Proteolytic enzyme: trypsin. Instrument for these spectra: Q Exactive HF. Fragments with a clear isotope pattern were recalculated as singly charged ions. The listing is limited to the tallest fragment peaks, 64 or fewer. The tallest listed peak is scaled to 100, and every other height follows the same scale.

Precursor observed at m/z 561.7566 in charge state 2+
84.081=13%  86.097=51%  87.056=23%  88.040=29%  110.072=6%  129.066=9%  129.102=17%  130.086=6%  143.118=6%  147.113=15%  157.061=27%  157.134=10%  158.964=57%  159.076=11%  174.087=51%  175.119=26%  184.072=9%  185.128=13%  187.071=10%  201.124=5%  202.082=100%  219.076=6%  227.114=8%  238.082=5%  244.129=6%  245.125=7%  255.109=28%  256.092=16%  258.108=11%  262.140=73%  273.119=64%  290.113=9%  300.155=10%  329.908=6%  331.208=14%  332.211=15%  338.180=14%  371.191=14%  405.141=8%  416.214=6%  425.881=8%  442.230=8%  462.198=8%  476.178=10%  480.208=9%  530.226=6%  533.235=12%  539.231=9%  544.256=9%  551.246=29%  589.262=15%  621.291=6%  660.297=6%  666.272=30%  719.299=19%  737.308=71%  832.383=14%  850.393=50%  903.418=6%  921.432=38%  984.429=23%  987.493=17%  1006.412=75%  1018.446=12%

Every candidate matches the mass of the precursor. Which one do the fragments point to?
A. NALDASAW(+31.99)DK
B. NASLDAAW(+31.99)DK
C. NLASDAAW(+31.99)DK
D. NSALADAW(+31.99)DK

Choice D, NSALADAW(+31.99)DK.

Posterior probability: 90%
Marked peaks:
mz,ion
84.081,imm. K-NH3
86.097,imm. L/I
87.056,a1
88.040,imm. D
129.102,y1-H2O
130.086,y1-NH3
147.113,y1
157.134,AL-CO internal
159.076,SA internal
174.087,a2
184.072,b2-H2O
185.128,AL internal
187.071,AD internal
202.082,b2
244.129,y2-H2O
245.125,a3
255.109,b3-H2O
256.092,b3-NH3
258.108,ADA internal
262.140,y2
273.119,b3
290.113,AW(+31.99) internal
300.155,LAD internal
371.191,ALAD internal
405.141,DAW(+31.99) internal
462.198,y3-H2O
476.178,ADAW(+31.99) internal
480.208,y3
533.235,y4-H2O
551.246,y4
666.272,y5
719.299,y6-H2O
737.308,y6
832.383,y7-H2O
850.393,y7
903.418,y8-H2O
921.432,y8